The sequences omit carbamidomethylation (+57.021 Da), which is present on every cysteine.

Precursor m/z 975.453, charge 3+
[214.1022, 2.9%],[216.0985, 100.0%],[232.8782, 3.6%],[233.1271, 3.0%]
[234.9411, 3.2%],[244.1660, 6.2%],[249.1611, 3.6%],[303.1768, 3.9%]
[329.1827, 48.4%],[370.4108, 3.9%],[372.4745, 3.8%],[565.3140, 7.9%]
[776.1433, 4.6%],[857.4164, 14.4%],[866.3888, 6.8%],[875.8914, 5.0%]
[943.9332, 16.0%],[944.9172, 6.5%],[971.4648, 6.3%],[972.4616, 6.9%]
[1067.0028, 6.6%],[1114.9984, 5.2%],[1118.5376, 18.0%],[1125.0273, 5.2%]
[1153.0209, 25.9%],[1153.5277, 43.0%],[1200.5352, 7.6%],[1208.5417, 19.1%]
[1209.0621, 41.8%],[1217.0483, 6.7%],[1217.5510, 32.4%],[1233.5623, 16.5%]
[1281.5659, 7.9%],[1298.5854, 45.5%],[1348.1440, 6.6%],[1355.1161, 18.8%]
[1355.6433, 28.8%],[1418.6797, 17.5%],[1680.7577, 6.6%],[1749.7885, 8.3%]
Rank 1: SQLYQGDFVHAMEGKDFNYEYVQR
Probability: 99%
Chemical formula: C131H186N34O41S
Share of listed intensity explained: 70%
Protein: Lysine-specific demethylase 2B (KDM2B, Q8NHM5)
Organism: Homo sapiens
Order not fixed by the main ion series: S1-Q2, G6-D7, F8-V9, A11-E13, G14-K15, Y19-E20, Y21-V22, Q23-R24
Annotation: 216.10 -> b2, 329.18 -> b3, 1298.59 -> y21 2+, 1153.53 -> y19 2+ iso1, 1153.02 -> y19 2+, 1208.54 -> y20-NH3 2+, 1355.12 -> y22 2+, 1118.54 -> y8, 1418.68 -> y11, 1233.56 -> y9, 943.93 -> y15 2+, 857.42 -> y6, 1749.79 -> y14, 565.31 -> y4, 972.46 -> y7 iso1, 866.39 -> y14-H2O 2+, 1217.05 -> y20 2+, 1067.00 -> y17 2+, 971.46 -> y7, 303.18 -> y2

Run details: The sample was prepared from Homo sapiens. The sample: treatment: SP1 motif DNA; method: label-free; reduction/alkylation: TCEP and MMTS. The peptides result from digestion with trypsin. Peptide fragmentation: HCD.